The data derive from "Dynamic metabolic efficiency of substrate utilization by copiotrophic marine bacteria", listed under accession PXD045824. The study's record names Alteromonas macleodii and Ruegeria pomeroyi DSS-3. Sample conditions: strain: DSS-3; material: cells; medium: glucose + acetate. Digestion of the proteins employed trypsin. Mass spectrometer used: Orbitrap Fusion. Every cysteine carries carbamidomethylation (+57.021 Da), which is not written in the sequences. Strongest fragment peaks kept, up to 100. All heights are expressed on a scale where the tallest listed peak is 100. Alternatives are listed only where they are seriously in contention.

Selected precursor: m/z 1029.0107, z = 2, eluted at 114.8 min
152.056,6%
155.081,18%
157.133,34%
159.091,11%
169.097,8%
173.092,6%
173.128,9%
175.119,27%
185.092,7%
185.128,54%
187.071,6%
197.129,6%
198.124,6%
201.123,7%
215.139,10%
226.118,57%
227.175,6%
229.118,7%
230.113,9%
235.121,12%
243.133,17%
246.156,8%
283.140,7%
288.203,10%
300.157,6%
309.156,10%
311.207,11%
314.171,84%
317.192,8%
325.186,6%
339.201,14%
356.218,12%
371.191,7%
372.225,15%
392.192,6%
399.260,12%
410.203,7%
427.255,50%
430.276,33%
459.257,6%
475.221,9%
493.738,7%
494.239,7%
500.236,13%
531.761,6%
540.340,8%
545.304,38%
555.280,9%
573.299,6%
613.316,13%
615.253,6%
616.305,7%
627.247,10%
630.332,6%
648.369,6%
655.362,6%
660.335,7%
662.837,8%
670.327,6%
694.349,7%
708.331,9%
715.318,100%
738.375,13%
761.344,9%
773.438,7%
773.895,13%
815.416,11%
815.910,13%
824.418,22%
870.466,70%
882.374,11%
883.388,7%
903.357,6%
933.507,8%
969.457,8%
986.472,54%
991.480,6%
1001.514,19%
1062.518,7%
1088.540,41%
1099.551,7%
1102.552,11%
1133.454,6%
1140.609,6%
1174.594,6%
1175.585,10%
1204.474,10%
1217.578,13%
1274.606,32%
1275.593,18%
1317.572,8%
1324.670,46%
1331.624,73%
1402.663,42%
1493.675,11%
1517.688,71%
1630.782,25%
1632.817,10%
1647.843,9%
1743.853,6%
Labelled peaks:
mz,ion
175.119,y1
246.156,y2
317.192,y3
430.276,y4
545.304,y5
660.335,y6
870.466,y8
1001.514,y9
1088.540,y10
1217.578,y11
1274.606,y12
1331.624,y13
1402.663,y14
1517.688,y15
1630.782,y16
1743.853,y17
185.128,b2
314.171,b3
427.255,b4
540.340,b5
655.362,b6
157.133,a2
399.260,a4
187.071,int. DA
201.123,int. ID-CO
215.139,int. IE-CO
227.175,int. LI
229.118,int. ID
243.133,int. IE
300.157,int. IDA
356.218,int. IEL
371.191,int. DLAA
Plausible peptides:
  AIELIDAGGESMPLDDLAAR	near certain
Calculated mass: 2056.0147 Da
Matched intensity: 50%
Bond coverage: 17 of 19
Organism: Ruegeria pomeroyi
Measured neutral mass: 2056.007 Da